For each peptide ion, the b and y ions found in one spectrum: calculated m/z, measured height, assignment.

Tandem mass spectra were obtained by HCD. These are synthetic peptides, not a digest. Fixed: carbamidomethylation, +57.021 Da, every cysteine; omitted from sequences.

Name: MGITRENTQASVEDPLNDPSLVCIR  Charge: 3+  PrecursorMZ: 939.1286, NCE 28
(175.12, 107) (y1+)
(189.07, 21) (b2+)
(288.20, 46) (y2+)
(422.74, 120) (y7++)
(448.23, 273) (y3+)
(516.25, 59) (b9++)
(547.30, 148) (y4+)
(551.77, 114) (b10++)
(595.29, 107) (b11++)
(642.34, 361) (y11++)
(660.39, 56) (y5+)
(699.86, 43) (y12++)
(709.34, 34) (b13++)
(747.42, 97) (y6+)
(766.85, 108) (b14++)
(802.39, 66) (b7+)
(844.47, 1000) (y7+)
(903.44, 104) (b8+)
(959.50, 244) (y8+)
(986.46, 47) (b18++)
(1031.49, 167) (b9+)
(1073.54, 296) (y9+)
(1102.53, 198) (b10+)
(1189.56, 149) (b11+)
(1283.68, 328) (y11+)
(1288.63, 92) (b12+)
(1398.70, 111) (y12+)
(1417.67, 132) (b13+)
(1527.75, 84) (y13+)
(1532.70, 302) (b14+)

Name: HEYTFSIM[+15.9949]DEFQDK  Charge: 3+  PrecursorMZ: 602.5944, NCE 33
(147.11, 557) (y1+)
(262.14, 477) (y2+)
(266.11, 32) (b4++)
(267.11, 872) (b2+)
(383.16, 100) (b6++)
(390.20, 255) (y3+)
(430.17, 326) (b3+)
(464.69, 131) (y7++)
(521.23, 58) (y8++)
(531.22, 660) (b4+)
(537.27, 688) (y4+)
(635.26, 27) (b10++)
(666.31, 419) (y5+)
(678.29, 438) (b5+)
(765.32, 844) (b6+)
(781.34, 1000) (y6+)
(878.40, 145) (b7+)
(928.37, 771) (y7+)
(1041.46, 42) (y8+)
(1128.49, 36) (y9+)

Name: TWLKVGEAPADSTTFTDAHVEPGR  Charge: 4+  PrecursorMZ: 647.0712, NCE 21
(175.12, 9) (y1+)
(288.13, 272) (b2+)
(329.19, 41) (y3+)
(347.69, 11) (y6++)
(383.20, 36) (y7++)
(401.22, 48) (b3+)
(440.72, 15) (y8++)
(443.25, 108) (b8++)
(458.24, 19) (y4+)
(491.24, 62) (y9++)
(491.77, 65) (b9++)
(527.29, 84) (b10++)
(529.31, 12) (b4+)
(557.30, 13) (y5+)
(564.78, 204) (y10++)
(567.60, 1000) (y16+++)
(584.80, 107) (b11++)
(591.28, 91) (y17+++)
(615.30, 330) (y11++)
(665.82, 186) (y12++)
(694.36, 13) (y6+)
(709.34, 226) (y13++)
(729.02, 57) (y21+++)
(729.37, 85) (b14++)
(766.72, 448) (y22+++)
(766.85, 257) (y14++)
(785.38, 24) (b22+++)
(802.37, 161) (y15++)
(814.45, 46) (b7+)
(828.74, 15) (y23+++)
(850.90, 232) (y16++)
(885.48, 295) (b8+)
(1053.57, 23) (b10+)